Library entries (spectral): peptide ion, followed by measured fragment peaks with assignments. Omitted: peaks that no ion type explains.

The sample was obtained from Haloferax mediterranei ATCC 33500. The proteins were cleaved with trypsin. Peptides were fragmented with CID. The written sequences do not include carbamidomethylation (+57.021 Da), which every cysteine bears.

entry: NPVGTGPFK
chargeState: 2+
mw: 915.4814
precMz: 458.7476
masses: [70.065,72.082,84.081,129.103,130.084,147.110,159.075,169.132,184.109,197.128,212.101,266.146,293.162,294.146,311.171,401.725,448.258,449.741,450.238,549.295,606.323,705.393,802.451]
heights: [49.3,38.1,12.9,7.0,10.6,41.8,7.9,9.5,15.6,19.6,30.3,6.6,6.5,15.3,44.1,100.0,30.3,31.8,40.0,14.6,62.8,31.9,10.1]
label: ["Imm-P","Imm-V","Imm-K-17","y1-18","y1-17","y1","GT internal","PV-28 internal","a2","PV internal","b2","y5-18^2+","b3-18","b3-17","b3","y8^2+","y4","parent-18^2+","parent-17^2+","y5","y6","y7","y8"]
Confidence: firm